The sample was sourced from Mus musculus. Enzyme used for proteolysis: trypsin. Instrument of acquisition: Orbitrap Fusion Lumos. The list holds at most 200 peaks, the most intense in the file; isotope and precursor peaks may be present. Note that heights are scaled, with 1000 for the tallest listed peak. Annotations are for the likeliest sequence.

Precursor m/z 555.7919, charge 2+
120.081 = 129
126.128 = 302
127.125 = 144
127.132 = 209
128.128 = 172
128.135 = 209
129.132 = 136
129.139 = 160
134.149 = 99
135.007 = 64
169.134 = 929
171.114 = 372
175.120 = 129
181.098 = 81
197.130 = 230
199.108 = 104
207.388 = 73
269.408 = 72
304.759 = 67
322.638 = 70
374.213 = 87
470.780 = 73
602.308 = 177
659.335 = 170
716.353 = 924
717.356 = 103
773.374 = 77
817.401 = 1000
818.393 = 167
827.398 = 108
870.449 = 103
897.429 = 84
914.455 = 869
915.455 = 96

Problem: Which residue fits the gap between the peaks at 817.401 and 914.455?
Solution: Subtraction gives 97.054, which matches the residue mass of proline (P) (97.053).

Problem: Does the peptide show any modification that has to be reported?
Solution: None.

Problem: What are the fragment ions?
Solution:
y1 +R	175.120
y4 +AGA	374.213
y6 +PM	602.308
y7 +G	659.335
y8 +G	716.353
y9 +T	817.401
y10 +P	914.455
b2 +PV	197.130
y10-NH3	897.429
a2	169.134
internal PT-CO	171.114
internal PT-H2O	181.098
internal PT	199.108
y8 13C	717.356
y10 13C	915.455

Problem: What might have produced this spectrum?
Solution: PVPTGGPMAGAR
Match confidence: 0.99
Could also be: none close

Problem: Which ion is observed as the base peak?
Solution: The identity of the m/z 817.401 peak is y9: the last 9 residues (TGGPMAGAR), charge 1+.